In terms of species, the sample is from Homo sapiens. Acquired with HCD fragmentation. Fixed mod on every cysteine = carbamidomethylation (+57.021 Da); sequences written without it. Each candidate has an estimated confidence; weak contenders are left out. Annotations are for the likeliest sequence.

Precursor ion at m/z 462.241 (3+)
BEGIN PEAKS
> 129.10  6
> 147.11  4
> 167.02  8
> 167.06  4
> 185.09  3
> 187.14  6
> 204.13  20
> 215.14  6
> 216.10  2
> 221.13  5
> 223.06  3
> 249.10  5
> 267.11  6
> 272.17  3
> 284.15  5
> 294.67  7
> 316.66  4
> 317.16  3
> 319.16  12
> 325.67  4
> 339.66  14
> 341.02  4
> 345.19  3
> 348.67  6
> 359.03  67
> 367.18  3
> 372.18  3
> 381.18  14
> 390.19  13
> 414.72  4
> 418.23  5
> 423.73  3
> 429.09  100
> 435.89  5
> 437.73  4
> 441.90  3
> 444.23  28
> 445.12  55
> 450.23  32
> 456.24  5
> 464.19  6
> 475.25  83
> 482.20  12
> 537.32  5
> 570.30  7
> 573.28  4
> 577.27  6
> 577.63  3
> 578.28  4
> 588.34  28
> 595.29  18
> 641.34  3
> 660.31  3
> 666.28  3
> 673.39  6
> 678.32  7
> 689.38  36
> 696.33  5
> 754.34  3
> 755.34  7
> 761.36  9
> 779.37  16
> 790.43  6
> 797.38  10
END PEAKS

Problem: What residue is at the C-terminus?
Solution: Lysine, symbol K.

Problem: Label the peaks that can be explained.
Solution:
147.11	y1
204.13	y2
319.16	y3
418.23	y4
475.25	y5
588.34	y6
294.67	y6^2
689.38	y7
345.19	y7^2
790.43	y8
267.11	b2
482.20	b4
595.29	b5
696.33	b6
348.67	b6^2
797.38	b7
129.10	y1-18
249.10	b2-18
464.19	b4-18
577.27	b5-18
678.32	b6-18
339.66	b6-18^2
779.37	b7-18
390.19	b7-18^2
456.24	p-18^3
187.14	LT-28 internal
215.14	LT internal
216.10	SQ internal

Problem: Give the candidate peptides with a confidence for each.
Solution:
1) EHSQLTTLGVDGK 0.99